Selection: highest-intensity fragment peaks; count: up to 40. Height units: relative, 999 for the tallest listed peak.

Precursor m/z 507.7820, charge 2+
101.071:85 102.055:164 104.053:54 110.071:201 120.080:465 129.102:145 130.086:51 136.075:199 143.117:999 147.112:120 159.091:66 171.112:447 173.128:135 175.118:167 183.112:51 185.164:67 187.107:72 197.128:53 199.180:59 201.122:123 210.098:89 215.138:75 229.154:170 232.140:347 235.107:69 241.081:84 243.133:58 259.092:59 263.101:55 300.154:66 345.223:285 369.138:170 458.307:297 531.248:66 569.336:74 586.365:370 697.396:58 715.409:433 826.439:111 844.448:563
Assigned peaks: 101.071 imm. Q; 102.055 imm. E; 143.117 a2; 171.112 b2; 175.118 y1; 215.138 internal LE-CO; 232.140 y2; 241.081 internal EE-H2O; 243.133 internal LE; 259.092 internal EE; 300.154 b3; 345.223 y3; 458.307 y4; 569.336 y5-NH3; 586.365 y5; 697.396 y6-H2O; 715.409 y6; 826.439 y7-H2O; 844.448 y7
Proposed peptide: GLEEQLLGR, probability 99%
Elemental formula: C43H75N13O15
Calculated monoisotopic mass: 1013.5506 Da
Precursor error: -1.1 ppm
Explained intensity: 66%
Bond coverage: 7 of 8
Stretches of unproven order: G1-L2

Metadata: Species: Actinia fragacea. Proteolysis: trypsin. Fragmentation: HCD; instrument: Q Exactive HF.